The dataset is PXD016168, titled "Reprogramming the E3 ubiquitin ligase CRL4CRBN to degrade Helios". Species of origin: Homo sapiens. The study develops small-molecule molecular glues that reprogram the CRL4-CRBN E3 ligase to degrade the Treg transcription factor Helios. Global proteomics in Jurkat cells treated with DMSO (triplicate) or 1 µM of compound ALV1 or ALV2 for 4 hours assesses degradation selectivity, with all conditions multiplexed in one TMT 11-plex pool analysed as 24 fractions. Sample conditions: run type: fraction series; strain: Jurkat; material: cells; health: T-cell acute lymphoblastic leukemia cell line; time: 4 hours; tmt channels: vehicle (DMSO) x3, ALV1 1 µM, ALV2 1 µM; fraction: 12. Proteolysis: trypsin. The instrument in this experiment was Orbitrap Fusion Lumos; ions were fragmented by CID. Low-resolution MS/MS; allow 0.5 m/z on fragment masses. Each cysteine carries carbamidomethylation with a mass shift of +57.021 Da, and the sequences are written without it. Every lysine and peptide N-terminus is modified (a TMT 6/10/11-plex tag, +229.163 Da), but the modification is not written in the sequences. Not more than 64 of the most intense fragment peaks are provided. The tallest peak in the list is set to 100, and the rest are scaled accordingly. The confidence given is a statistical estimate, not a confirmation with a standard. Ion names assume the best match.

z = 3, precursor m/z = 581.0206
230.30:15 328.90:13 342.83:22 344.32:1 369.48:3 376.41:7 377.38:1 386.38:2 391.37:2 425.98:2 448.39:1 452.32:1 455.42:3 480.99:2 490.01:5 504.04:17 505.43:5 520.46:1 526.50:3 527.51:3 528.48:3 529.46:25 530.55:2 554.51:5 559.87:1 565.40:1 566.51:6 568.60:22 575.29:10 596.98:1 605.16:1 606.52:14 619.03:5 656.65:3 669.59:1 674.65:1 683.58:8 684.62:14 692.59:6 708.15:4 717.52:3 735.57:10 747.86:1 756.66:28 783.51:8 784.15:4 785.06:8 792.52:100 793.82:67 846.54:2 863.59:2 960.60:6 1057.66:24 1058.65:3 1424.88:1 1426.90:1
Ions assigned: 376.41 y(1) +K, 505.43 y(2) +E, 606.52 y(3) +T, 735.57 y(4) +E, 863.59 y(5) +Q, 960.60 y(6) +P, 480.99 y(6)^2, 1057.66 y(7) +P, 529.46 y(7)^2, 708.15 y(8)^2 +K, 684.62 b(2) +PK, 342.83 b(2)^2, 391.37 b(3)^2 +P, 504.04 b(5)^2 +PQ, 568.60 b(6)^2 +E, 619.03 b(7)^2 +T, 683.58 b(8)^2 +E, 717.52 y(4)-H2O, 846.54 y(5)-NH3, 656.65 a(2), 575.29 precursor-H2O^3, 377.38 y(1)+i, 1058.65 y(7)+i
Shortlist:
- PKPPQETEK, probability 0.99
Modifications: only the fixed ones
Calculated mass: 1740.0390 Da
Error: +0.5 ppm
Bond coverage: 8 of 8